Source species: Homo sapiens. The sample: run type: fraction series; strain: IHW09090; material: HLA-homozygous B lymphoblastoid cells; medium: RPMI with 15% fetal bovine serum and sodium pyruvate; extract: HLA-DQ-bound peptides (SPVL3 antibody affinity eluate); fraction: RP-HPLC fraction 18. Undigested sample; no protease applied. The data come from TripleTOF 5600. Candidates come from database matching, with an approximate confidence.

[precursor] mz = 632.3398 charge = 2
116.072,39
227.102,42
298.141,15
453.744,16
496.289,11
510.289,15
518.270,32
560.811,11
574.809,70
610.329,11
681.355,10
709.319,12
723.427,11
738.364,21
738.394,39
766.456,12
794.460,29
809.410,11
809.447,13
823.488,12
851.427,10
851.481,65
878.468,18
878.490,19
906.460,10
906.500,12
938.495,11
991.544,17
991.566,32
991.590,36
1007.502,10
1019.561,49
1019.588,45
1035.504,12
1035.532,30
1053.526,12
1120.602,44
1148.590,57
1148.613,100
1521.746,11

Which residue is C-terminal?
P, that is, proline.

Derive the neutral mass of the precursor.
From (m/z − 1.00728) × 2 we get 1262.665 Da.

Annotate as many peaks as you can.
* 116.07 = y1
* 227.10 = y2-H2O
* 298.14 = y3-H2O
* 453.74 = y10-H2O 2+
* 510.29 = b11 2+
* 518.27 = y11-H2O 2+
* 574.81 = b12 2+
* 610.33 = b6
* 723.43 = b7
* 794.46 = b8
* 823.49 = a9
* 851.48 = b9
* 906.50 = y10-H2O
* 1019.56 = b11
* 1035.53 = y11-H2O
* 1053.53 = y11
* 1148.61 = b12

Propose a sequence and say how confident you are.
LPEGRGLAGPAEP
Chance of being right: 98%

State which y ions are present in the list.
y1 and y11.

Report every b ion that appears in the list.
b6, b7, b8, b9, b11 and b12.

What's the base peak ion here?
Identity of m/z 1148.613: b12 - the first 12 residues (LPEGRGLAGPAE), charge 1+.

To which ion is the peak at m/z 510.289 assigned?
What appears at m/z 510.289 is b11 2+, namely the first 11 residues (LPEGRGLAGPA), charge 2+.